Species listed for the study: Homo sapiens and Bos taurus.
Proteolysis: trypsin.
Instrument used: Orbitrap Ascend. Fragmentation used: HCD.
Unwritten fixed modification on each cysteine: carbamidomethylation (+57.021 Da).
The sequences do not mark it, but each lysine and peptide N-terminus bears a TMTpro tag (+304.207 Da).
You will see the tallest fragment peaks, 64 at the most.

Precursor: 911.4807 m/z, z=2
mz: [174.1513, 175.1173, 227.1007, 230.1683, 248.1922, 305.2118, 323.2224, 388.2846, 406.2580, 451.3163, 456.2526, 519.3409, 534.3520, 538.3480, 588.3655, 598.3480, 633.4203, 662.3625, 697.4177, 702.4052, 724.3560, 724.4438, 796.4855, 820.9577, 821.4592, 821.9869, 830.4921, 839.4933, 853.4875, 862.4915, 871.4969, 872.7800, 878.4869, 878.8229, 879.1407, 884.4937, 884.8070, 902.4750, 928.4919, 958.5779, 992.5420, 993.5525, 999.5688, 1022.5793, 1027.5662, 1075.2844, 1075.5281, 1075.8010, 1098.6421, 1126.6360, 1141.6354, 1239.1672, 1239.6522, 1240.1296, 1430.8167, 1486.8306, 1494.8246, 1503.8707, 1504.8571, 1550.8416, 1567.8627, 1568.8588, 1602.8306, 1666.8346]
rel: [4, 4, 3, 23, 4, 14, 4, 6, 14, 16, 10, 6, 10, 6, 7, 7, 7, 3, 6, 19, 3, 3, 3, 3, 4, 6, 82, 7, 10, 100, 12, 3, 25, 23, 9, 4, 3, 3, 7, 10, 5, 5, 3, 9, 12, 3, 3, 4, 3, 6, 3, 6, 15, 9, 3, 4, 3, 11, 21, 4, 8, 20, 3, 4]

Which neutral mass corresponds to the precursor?
The expression (m/z − 1.00728) × 2 evaluates to 1820.947 Da.

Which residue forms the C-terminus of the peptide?
Lysine, K.

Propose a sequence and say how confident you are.
* TIS[Phospho]NPEVVM[Oxidation]K	0.99

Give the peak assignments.
m/z 305.2118: whole tag
m/z 406.2580: b_1
m/z 451.3163: y_1
m/z 519.3409: b_2
m/z 534.3520: y_2-CH4SO
m/z 588.3655: b_3-H3PO4
m/z 598.3480: y_2
m/z 633.4203: y_3-CH4SO
m/z 697.4177: y_3
m/z 702.4052: b_4-H3PO4
m/z 796.4855: y_4
m/z 862.4915: precursor-H3PO4 2+
m/z 902.4750: precursor-H2O 2+
m/z 928.4919: b_6-H3PO4
m/z 958.5779: y_6-CH4SO
m/z 1022.5793: y_6
m/z 1027.5662: b_7-H3PO4
m/z 1126.6360: b_8-H3PO4

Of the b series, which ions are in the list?
b1 and b2.

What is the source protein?
Afadin (AFDN, P55196, Homo sapiens), residues 214 to 223; the same sequence is also encoded elsewhere (other genes: 1).

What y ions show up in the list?
y1, y2, y3, y4 and y6.